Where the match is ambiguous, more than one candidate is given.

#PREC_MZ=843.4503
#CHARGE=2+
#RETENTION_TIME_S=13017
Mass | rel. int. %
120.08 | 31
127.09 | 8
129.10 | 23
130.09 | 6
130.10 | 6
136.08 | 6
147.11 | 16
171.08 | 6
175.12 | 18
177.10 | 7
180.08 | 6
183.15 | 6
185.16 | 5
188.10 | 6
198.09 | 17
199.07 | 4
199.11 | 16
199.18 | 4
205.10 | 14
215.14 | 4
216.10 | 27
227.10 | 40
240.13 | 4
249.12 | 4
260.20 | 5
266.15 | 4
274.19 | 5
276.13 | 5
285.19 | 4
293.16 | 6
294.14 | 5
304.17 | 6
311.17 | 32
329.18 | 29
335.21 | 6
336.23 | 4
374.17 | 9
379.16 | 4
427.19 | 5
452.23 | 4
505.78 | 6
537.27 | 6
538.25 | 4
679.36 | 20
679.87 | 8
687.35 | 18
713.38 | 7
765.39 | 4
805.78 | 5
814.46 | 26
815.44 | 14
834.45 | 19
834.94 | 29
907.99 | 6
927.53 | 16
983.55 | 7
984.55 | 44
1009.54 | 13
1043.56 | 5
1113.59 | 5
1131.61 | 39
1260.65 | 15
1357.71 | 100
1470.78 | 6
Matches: {"QSLPEFGLTYYLVR": 0.99}
Explained intensity: 71%
Bonds covered: 9 of 13
Protein's organism: Homo sapiens
Neutral mass: 1684.886 Da
Identified fragments: 120.08 = Imm-F, 136.08 = Imm-Y, 175.12 = y1, 177.10 = internal FG-CO, 188.10 = a2, 198.09 = b2-H2O, 199.07 = b2-NH3, 199.11 = internal PE-CO, 205.10 = internal FG, 215.14 = internal LT, 216.10 = b2, 227.10 = internal PE, 274.19 = y2, 311.17 = b3-H2O, 329.18 = b3, 374.17 = internal PEF, 537.27 = b5-H2O, 538.25 = b5-NH3, 679.36 = y11++, 814.46 = y6, 834.45 = p-H2O++, 834.94 = p-NH3++, 927.53 = y7, 984.55 = y8, 1113.59 = y9-H2O, 1131.61 = y9, 1260.65 = y10, 1357.71 = y11, 1470.78 = y12

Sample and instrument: Sample source (organism): Homo sapiens. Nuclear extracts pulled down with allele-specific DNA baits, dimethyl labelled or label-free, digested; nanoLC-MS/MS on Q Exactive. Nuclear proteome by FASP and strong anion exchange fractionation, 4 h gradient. Conditions of this sample: strain: LoVo. MS2 fragmentation method: HCD.